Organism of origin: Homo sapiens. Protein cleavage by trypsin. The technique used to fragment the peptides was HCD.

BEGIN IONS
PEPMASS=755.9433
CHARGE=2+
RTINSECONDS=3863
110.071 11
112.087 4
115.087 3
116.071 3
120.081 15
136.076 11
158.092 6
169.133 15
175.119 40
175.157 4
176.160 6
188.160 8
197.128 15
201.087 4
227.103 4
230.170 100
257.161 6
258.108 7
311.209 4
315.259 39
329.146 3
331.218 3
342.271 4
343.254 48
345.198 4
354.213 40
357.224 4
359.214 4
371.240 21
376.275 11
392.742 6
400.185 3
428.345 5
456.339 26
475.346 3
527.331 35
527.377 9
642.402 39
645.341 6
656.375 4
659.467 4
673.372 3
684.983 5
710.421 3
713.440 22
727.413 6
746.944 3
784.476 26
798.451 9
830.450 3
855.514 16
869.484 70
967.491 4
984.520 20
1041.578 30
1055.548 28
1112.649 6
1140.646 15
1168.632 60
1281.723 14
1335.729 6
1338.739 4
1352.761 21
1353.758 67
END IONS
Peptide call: [TMT6plex]-ILADAAAEGVPVR [confident, 99%]
PTMs: a TMT 6/10/11-plex tag on the N-terminus
Chemical formula: C64[13C]4H116N17[15N]O20
Backbone bonds with an ion: 11 of 12
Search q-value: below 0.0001
Taxon: Homo sapiens
Observed mass: 1509.872 Da
Ions assigned: imm R-NH3 at 112.09, y1-NH3 at 158.09, VP-CO internal at 169.13, y1 at 175.12, VP internal at 197.13, AE internal at 201.09, intact tag at 230.17, y2-NH3 at 257.16, ADA internal at 258.11, a1 at 315.26, ADAA internal at 329.15, b1 at 343.25, y3-NH3 at 354.21, y3 at 371.24, a2 at 428.35, b2 at 456.34, y5 at 527.33, b3 at 527.38, b4 at 642.40, y6 at 656.38, b5 at 713.44, y7 at 727.41, precursor-H2O++ at 746.94, b6 at 784.48, y8 at 798.45, b7 at 855.51, y9 at 869.48, y10-NH3 at 967.49, y10 at 984.52, b9 at 1041.58, y11 at 1055.55, a10 at 1112.65, b10 at 1140.65, y12 at 1168.63